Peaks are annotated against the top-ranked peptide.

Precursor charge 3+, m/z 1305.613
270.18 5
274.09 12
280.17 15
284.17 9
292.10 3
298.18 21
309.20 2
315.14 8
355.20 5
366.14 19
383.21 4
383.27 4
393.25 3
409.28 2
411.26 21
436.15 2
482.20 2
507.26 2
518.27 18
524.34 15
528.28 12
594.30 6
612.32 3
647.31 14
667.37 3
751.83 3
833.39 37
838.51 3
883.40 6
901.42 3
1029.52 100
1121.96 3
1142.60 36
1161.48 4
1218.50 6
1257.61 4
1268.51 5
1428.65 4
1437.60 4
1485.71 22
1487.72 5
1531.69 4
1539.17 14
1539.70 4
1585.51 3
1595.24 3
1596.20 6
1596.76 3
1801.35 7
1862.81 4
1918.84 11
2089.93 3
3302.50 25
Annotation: 1029.52 [y8], 833.39 [y6], 1142.60 [y9], 3302.50 [y30], 1485.71 [y13], 411.26 [internal PSIL], 298.18 [internal PSI], 518.27 [y4], 524.34 [internal PSILL], 280.17 [internal PSI-H2O], 647.31 [y5], 1918.84 [y17], 284.17 [y2], 315.14 [b3], 1218.50 [y22++], 594.30 [b6-H2O], 355.20 [y3], 383.21 [internal PVW], 1428.65 [y12], 1257.61 [y10], 1595.24 [y29++], 612.32 [b6], 1596.76 [y14-H2O]
Match: GAWPSILLSVQNVIDC[Carbamidomethyl]GNAGSC[Carbamidomethyl]EGGNDLPVWEYAHK selected as M+1 0.80; another sequence or form 0.20
Precursor neutral mass: 3913.817 Da (M+1 peak)

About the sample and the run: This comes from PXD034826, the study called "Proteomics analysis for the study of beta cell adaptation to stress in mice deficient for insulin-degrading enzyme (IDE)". Sample from Mus musculus. Islets (~100 per mouse) lysed in RIPA, ethanol-precipitated, reduced/alkylated (TCEP/CAA), trypsin digested; nanoLC on 50 cm C18 column, 180 min gradient, Q Exactive Plus, top-10 data-dependent HCD, triplicate injections. Recorded for this sample: strain: NOD; material: pancreatic islets. The proteins were cleaved with trypsin. Processing: isotope clusters collapsed and converted to charge 1; other peaks left as measured.